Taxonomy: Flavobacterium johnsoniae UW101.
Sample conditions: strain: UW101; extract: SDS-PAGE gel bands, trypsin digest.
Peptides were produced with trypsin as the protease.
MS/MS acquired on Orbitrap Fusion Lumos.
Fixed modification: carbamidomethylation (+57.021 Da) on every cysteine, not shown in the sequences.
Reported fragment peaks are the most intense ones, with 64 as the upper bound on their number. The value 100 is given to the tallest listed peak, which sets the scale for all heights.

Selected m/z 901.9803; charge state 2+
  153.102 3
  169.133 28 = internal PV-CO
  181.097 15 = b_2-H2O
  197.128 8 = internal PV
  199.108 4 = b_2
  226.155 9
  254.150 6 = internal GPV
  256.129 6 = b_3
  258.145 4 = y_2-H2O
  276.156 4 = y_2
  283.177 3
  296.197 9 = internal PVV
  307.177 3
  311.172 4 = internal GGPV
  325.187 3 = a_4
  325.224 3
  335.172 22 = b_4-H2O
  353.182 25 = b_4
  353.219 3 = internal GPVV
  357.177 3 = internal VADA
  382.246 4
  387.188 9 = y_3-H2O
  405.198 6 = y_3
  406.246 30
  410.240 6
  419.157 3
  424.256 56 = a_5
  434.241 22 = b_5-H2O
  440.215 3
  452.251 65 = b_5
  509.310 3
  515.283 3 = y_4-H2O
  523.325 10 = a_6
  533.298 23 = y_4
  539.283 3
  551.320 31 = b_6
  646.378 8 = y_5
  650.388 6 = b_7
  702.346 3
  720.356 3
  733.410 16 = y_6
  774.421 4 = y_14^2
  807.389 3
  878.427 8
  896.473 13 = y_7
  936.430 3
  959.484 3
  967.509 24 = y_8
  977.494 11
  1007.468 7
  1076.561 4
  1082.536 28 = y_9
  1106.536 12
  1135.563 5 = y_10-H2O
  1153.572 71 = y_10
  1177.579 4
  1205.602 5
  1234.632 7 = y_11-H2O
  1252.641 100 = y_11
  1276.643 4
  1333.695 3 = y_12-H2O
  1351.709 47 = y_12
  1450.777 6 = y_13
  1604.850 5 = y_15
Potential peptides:
1. [+42.0106]-VGGPVVVADAYSLKEEK (confidence 85%)
Mods: acetylation on the N-terminus
Calculated monoisotopic mass: 1801.9462 Da
Bond coverage: 14 of 16
Protein match: PKD domain containing protein (Fjoh_1410, A5FK25)
Measured neutral mass: 1801.946 Da